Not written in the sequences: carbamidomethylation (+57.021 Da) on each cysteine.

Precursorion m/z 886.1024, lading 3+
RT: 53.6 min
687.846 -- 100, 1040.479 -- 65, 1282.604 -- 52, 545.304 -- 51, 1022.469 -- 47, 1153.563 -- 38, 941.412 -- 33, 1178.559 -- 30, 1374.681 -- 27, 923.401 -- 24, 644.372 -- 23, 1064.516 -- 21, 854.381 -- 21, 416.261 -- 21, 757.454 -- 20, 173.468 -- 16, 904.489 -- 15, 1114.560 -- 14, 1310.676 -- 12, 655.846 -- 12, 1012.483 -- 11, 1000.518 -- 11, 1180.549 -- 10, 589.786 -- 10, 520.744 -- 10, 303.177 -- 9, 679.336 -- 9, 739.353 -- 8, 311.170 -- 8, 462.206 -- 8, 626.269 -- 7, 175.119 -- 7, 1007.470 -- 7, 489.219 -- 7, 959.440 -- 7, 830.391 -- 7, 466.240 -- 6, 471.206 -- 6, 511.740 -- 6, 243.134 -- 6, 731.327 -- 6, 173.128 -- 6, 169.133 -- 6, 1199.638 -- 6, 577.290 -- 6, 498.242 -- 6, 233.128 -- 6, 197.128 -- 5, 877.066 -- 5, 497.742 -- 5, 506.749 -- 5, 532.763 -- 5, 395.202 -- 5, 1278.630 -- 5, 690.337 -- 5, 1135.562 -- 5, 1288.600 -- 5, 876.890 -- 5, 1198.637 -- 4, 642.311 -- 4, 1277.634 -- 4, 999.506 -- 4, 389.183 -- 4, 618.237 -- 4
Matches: {"GSIHACLDSVIEPVNCM[Oxidation]LVELQR": "very strong"}
Modifications: oxidation on M17; Calculated monoisotopic mass: 2655.2819 Da; Error: +1.3 ppm; From protein: Reticulon-like protein (rtn1, B6JZ25); Measured neutral mass: 2655.285 Da; Residues whose order the peaks leave open: G1-H4
Ions assigned:
  169.13 internal PV-CO
  175.12 y1
  197.13 internal PV
  243.13 internal IE
  303.18 y2
  311.17 internal PVN
  395.20 b4
  416.26 y3
  462.21 b9-H2O++
  466.24 b5
  471.21 b9++
  511.74 b10-H2O++
  520.74 b10++
  532.76 y8++
  545.30 y4
  577.29 b11++
  589.79 y9++
  618.24 internal PVNCM[Oxidation]
  626.27 b6
  644.37 y5
  655.85 y11-CH4SO++
  679.34 y11-NH3++
  687.85 y11++
  690.34 b13++
  739.35 b7
  757.45 y6
  854.38 b8
  904.49 y7
  923.40 b9-H2O
  941.41 b9
  1000.52 y8-CH4SO
  1012.48 a10
  1022.47 b10-H2O
  1040.48 b10
  1064.52 y8
  1114.56 y9-CH4SO
  1135.56 b11-H2O
  1153.56 b11
  1178.56 y9
  1277.63 y10
  1278.63 y10 M+1
  1282.60 b12
  1374.68 y11

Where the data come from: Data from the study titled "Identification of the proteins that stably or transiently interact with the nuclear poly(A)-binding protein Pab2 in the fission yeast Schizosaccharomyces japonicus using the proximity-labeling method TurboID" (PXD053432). The sample analysed here came from Schizosaccharomyces japonicus. Experimental condition: material: vegetative cells; genotype: Pab2-TurboID fusion; treatment: bait: Pab2-TurboID proximity labeling; extract: streptavidin enrichment of biotinylated proteins. Cleaved with trypsin. The peptide ions were fragmented by HCD; the mass spectrometer was Orbitrap Fusion.